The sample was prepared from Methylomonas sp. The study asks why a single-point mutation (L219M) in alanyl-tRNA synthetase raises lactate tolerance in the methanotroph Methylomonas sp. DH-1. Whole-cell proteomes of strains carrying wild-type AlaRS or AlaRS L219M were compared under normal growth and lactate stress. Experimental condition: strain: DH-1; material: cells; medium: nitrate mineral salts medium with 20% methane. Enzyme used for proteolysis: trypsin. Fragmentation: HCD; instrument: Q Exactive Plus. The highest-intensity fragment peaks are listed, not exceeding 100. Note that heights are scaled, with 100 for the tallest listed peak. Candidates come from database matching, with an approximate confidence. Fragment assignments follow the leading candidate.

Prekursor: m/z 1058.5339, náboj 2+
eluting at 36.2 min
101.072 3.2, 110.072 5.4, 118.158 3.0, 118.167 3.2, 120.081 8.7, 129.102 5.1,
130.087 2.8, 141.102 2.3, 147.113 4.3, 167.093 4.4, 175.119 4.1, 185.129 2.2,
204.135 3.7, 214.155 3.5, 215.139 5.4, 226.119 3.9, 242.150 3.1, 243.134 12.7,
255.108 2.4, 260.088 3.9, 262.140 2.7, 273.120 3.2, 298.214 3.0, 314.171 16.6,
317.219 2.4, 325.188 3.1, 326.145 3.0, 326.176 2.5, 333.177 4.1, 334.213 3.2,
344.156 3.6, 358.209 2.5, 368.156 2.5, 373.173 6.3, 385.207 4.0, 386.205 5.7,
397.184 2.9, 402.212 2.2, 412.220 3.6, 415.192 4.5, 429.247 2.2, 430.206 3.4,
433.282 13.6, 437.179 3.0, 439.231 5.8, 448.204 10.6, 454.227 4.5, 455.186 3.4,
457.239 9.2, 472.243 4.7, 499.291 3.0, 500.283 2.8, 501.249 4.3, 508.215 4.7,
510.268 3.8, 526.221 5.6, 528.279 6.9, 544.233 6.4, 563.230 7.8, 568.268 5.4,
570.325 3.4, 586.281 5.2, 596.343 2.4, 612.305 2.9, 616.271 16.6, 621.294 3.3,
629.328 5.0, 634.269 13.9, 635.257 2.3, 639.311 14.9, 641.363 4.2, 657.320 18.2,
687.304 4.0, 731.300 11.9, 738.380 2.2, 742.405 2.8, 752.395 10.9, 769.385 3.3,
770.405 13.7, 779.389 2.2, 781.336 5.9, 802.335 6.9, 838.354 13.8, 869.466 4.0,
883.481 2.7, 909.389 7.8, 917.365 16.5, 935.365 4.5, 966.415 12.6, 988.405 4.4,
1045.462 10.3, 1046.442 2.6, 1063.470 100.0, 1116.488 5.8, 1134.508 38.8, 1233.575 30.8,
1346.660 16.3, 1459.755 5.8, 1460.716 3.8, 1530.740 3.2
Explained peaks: 1063.470 is y11, 1134.508 is y12, 1233.575 is y13, 657.320 is b8, 314.171 is b3, 1346.660 is y14, 639.311 is b8-H2O, 634.269 is y6, 838.354 is y8, 770.405 is b9, 243.134 is b2, 966.415 is y10, 752.395 is b9-H2O, 448.204 is y4, 1045.462 is y11-H2O, 120.081 is imm(F), 563.230 is y5, 909.389 is y9, 781.336 is y7, 1116.488 is y12-H2O, 1459.755 is y15, 215.139 is a2, 568.268 is b7-H2O, 586.281 is b7, 129.102 is y1-H2O, 629.328 is a8, 501.249 is int. PGAGFA, 147.113 is y1, 333.177 is y3, 385.207 is b4, 226.119 is int. APG, 430.206 is int. PGAGF, 273.120 is int. AGGS, 325.188 is int. VAPG, 298.214 is int. ALI, 130.087 is y1-NH3, 742.405 is a9, 262.140 is y2, 883.481 is b10, 1046.442 is y11-NH3, 185.129 is int. AL
Matches: {"IEAAGGSALIVAPGAGFADDADK": "confident, 99%"}
Mods: none
Elemental formula: C92H146N24O33
Calculated monoisotopic mass: 2115.0484 Da
Mass error: +2.3 ppm
Matched intensity: 63%
Bond coverage: 19 of 22
Source protein: Beta-ketoacyl synthase (A1356_02520, A0AA91DAJ8)
Residues whose order the peaks leave open: I1-E2, G5-S7